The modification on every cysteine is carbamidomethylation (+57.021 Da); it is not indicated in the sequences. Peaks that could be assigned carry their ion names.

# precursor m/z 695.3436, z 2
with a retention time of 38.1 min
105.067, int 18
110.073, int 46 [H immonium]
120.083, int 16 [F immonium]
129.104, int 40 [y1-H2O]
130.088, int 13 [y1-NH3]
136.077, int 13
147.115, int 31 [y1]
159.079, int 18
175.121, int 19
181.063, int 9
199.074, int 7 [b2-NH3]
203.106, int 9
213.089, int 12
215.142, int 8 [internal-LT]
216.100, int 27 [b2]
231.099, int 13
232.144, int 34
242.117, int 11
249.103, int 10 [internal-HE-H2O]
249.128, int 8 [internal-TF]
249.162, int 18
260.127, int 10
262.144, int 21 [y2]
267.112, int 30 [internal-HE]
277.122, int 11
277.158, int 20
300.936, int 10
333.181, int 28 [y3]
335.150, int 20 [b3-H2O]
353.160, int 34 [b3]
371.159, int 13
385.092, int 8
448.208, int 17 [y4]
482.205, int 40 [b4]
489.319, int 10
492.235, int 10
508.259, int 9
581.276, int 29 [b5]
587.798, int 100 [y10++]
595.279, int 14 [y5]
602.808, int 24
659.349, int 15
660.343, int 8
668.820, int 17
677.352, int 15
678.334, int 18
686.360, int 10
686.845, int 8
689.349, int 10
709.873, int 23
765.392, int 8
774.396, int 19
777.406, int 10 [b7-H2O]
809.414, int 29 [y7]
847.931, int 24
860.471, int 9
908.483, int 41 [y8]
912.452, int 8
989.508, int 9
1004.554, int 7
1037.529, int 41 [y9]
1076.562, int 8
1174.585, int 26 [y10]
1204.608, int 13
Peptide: SQHEVLTFDADK 99%
PTMs: none
Molecular formula: C60H92N16O22
Calculated mass: 1388.6572 Da
Mass error: +11.1 ppm
Bonds covered: 9 of 11
Organism: Carnobacterium maltaromaticum
Observed mass: 1388.673 Da
Probably mixed in: TGTEFETLSQEQQDKVSR, 3+, precursor 695.01. Ions: b2 159.08, y1 175.12, b3 260.13, y4 489.32, y7 860.47, y8 989.51, y10 1204.61

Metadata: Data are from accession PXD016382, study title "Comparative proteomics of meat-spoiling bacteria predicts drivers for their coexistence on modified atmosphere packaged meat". Sample conditions: material: bacterial cells; medium: meat simulation medium; time: exponential growth phase. Cleavage enzyme: trypsin. Run on Q Exactive HF-X, fragmented with HCD.